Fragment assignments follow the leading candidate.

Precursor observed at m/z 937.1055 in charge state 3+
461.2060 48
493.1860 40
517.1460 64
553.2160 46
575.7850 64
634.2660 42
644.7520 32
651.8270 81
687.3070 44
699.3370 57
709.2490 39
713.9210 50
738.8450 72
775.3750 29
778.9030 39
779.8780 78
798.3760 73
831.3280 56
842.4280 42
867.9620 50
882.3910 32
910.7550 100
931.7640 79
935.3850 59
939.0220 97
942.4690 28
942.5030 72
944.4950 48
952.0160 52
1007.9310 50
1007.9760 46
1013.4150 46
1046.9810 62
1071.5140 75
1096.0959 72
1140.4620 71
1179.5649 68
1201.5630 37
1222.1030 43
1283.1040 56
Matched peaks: y8 = 942.4690 | y9 = 1071.5140 | y23^2+ = 1283.1040 | b4 = 461.2060 | b18^2+ = 1007.9310
Assignment: MISEIDKDGSGTIDFEEFLTMMTAK
How sure: 0.60
Also possible: something unlisted (0.40)
Neutral mass: 2808.295 Da

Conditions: The sample originates from Chlamydomonas reinhardtii. The study asks how mitochondrial complex I, including the ferredoxin bridge and carbonic anhydrase domain, is assembled in Chlamydomonas reinhardtii, focusing on the assembly factor NDUFAF3. Mitochondria from a strain with C-terminally 3xFLAG-tagged NDUFAF3 were used for anti-FLAG immunoprecipitations, compared with wild-type mitochondria. Protein G immunoprecipitations with or without TYKY antibodies were also run, and interacting proteins were identified by mass spectrometry. Experimental condition: material: purified mitochondria; extract: immunoprecipitation eluate. Peptides were generated by digestion with trypsin. The peptides were measured on Q Exactive.